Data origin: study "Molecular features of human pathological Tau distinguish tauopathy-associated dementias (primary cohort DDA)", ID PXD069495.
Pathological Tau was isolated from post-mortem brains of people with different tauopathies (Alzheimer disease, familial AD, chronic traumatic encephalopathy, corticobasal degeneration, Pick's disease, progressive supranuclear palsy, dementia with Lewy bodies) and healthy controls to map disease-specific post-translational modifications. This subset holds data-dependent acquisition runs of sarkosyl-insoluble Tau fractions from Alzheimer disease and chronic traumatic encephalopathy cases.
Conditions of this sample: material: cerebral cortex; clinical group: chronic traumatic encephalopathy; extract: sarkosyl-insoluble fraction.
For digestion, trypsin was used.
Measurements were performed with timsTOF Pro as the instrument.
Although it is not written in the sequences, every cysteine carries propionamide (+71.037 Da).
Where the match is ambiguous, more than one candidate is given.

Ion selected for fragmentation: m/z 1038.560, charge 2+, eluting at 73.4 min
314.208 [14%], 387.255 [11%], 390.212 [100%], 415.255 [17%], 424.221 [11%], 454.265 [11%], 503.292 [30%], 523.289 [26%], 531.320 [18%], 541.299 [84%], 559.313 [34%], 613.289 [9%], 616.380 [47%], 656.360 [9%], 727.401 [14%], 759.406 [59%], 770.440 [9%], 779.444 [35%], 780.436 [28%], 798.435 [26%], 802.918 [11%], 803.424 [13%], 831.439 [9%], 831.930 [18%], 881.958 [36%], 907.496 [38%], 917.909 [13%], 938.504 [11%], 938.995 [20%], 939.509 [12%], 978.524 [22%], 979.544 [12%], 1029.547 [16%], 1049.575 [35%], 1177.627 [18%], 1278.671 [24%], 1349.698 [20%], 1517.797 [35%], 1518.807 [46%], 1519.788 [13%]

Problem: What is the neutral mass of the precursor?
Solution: The calculation (m/z − 1.00728) × 2 returns 2075.105 Da.

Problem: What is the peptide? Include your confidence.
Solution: VTITGSPAATQAAQYLISQR, probability 0.99

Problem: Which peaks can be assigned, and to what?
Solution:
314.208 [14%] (b3), 387.255 [11%] (?), 390.212 [100%] (y3), 415.255 [17%] (b4), 424.221 [11%] (?), 454.265 [11%] (b5-H2O), 503.292 [30%] (y4), 523.289 [26%] (?), 531.320 [18%] (?), 541.299 [84%] (b6-H2O), 559.313 [34%] (b6), 613.289 [9%] (?), 616.380 [47%] (y5), 656.360 [9%] (b7), 727.401 [14%] (b8), 759.406 [59%] (y14 2+), 770.440 [9%] (a9), 779.444 [35%] (y6), 780.436 [28%] (b9-H2O), 798.435 [26%] (b9), 802.918 [11%] (y15 2+), 803.424 [13%] (y15 2+ M+1), 831.439 [9%] (y16 2+), 831.930 [18%] (?), 881.958 [36%] (y17 2+), 907.496 [38%] (y7), 917.909 [13%] (?), 938.504 [11%] (y18 2+), 938.995 [20%] (?), 939.509 [12%] (?), 978.524 [22%] (y8), 979.544 [12%] (?), 1029.547 [16%] (prec-H2O 2+), 1049.575 [35%] (y9), 1177.627 [18%] (y10), 1278.671 [24%] (y11), 1349.698 [20%] (y12), 1517.797 [35%] (y14), 1518.807 [46%] (y14 M+1), 1519.788 [13%] (?)